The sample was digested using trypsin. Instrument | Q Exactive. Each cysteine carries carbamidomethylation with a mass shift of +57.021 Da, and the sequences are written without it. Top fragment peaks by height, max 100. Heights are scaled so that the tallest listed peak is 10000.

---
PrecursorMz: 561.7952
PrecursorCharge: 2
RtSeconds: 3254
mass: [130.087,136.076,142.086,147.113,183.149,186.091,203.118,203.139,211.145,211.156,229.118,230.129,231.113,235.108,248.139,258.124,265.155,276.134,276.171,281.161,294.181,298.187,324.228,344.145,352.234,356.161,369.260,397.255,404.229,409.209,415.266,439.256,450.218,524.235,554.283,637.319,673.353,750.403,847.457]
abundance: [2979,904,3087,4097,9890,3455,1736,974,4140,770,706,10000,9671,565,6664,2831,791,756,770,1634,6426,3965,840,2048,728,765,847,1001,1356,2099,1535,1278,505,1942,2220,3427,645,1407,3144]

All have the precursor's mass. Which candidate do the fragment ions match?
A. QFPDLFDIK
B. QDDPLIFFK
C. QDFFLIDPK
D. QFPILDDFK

D - QFPILDDFK. b and y ions with a match: 4 for A, 2 for B, 1 for C and 8 for D.

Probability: 0.99
Fragment annotation: a2 248.139 | y2 294.181 | y1 147.113 | y5 637.319 | y7 847.457 | y1-NH3 130.087 | b2-H2O 258.124 | internal PILDD 554.283 | y3 409.209 | internal LDD 344.145 | y4 524.235 | y6 750.403 | internal PILD 439.256 | internal PIL 324.228 | y2-H2O 276.171 | b3-NH3 356.161 | b2 276.134